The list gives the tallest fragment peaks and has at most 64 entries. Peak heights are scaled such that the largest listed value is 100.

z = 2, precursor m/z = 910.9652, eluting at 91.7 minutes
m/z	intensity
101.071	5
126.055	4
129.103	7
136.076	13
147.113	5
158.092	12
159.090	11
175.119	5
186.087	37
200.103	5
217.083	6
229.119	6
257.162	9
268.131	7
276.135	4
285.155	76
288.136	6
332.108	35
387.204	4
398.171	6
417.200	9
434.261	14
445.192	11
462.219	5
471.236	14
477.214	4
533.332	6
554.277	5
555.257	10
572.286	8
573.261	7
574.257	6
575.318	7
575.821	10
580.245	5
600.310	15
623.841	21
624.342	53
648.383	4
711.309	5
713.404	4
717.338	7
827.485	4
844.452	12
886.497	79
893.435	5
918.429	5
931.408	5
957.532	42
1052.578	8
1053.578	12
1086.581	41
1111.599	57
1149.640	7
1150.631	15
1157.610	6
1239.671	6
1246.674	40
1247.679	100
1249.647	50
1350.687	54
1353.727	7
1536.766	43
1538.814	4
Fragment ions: 886.497 y(9) | 285.155 b(3) | 1350.687 y(13) | 1249.647 y(12) | 1536.766 y(14) | 957.532 y(10) | 1086.581 y(11) | 186.087 b(2) | 471.236 b(4) | 434.261 y(4) | 136.076 immonium Y | 158.092 a(2) | 159.090 immonium W | 555.257 b(5)-NH3 | 257.162 a(3) | 572.286 b(5) | 717.338 b(6)-H2O | 129.103 y(1)-H2O | 268.131 b(3)-NH3 | 533.332 y(5) | 288.136 internal-WT | 147.113 y(1) | 554.277 b(5)-H2O | 387.204 internal-VWT
Possible identities:
1. NAVWTYEAPNAAVSSIK (99%)
PTMs: none
Chemical formula: C82H125N21O26
Theoretical neutral mass: 1819.9105 Da
Precursor error: +3.0 ppm
Cleavages seen: 10 of 16
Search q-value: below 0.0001
Measured neutral mass: 1819.916 Da
Order taken from the database: N1-A2, P9-A12, S14-I16
Probably co-isolated: SEDLQPPPEIIPEAQR [z=2] - 175.119 y(1) | 217.083 b(2) | 332.108 b(3) | 445.192 b(4) | 600.310 y(5) | 1052.578 y(9) | 1246.674 y(11)

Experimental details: Protein cleavage by trypsin. Setup: Orbitrap Exploris 480, HCD.